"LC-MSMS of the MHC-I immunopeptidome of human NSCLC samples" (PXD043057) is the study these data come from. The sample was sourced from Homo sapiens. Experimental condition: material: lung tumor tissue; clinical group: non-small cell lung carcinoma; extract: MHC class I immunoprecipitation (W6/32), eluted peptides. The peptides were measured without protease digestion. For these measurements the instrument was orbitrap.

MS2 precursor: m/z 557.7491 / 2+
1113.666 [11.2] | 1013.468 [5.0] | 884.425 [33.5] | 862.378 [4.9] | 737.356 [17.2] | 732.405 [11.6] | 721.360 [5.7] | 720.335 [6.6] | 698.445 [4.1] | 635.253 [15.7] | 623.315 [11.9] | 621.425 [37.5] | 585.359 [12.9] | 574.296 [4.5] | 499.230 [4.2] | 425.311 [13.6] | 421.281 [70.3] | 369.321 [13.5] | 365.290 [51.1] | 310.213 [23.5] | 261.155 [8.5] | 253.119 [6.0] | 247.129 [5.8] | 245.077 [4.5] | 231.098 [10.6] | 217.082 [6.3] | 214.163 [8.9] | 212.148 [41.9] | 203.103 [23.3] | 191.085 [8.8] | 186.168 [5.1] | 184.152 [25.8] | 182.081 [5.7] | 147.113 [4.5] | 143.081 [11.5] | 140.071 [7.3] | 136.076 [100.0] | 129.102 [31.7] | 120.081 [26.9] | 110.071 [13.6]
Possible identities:
1. KMMDEINYA (fairly confident, 90%)
Molecular formula: C47H75N11O16S2 | Intensity explained: 18% | Protein: Stromal interaction molecule 2 (STIM2, Q9P246) | Precursor neutral mass: 1113.484 Da
Fragment annotation: 136.076 [imm(Y)], 253.119 [y2], 635.253 [b5], 862.378 [b7]
Likely also present: TEFNGIRDY, charge 2, m/z 557.76; its peaks: 182.081 [y1], 231.098 [b2], 623.315 [y5], 737.356 [y6], 884.425 [y7], 1013.468 [y8]